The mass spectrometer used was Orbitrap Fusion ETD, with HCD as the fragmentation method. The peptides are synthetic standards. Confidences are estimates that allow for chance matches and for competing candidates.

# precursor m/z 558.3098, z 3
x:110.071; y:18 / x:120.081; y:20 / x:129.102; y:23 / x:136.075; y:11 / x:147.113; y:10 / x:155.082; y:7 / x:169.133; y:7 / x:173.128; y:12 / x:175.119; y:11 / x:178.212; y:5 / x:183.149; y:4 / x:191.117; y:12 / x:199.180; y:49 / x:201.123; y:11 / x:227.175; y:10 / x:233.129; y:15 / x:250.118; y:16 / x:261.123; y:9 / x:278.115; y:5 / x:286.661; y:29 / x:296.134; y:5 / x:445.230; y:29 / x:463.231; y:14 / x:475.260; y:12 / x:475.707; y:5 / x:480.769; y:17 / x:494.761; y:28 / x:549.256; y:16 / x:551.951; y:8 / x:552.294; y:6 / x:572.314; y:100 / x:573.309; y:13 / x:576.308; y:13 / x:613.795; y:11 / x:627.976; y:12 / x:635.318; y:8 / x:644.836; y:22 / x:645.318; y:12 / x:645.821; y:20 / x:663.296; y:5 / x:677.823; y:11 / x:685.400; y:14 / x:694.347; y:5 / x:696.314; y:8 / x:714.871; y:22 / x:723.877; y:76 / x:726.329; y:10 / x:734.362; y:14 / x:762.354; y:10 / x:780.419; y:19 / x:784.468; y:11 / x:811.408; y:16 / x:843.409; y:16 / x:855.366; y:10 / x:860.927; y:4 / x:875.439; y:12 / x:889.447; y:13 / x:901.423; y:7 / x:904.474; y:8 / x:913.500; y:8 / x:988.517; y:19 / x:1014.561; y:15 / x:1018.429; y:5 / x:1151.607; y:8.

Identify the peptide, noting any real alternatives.
LISAHHTEVLPTAQR
Posterior probability: 0.99
Alternative assignments: none in contention

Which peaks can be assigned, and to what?
175.119  y1
475.260  y4
572.314  y5
286.661  y5^2
685.400  y6
784.468  y7
913.500  y8
1014.561  y9
1151.607  y10
576.308  y10^2
644.836  y11^2
723.877  y13^2
780.419  y14^2
227.175  b2
889.447  b8
445.230  b8^2
988.517  b9
494.761  b9^2
714.871  y13-H2O^2
199.180  a2
552.294  prec-H2O^3
173.128  int(IS-CO)
201.123  int(IS)
296.134  int(SAH)
110.071  H immonium
573.309  y5 13C

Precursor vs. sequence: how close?
Against the calculated m/z of 558.3092, the error is +1.1 ppm.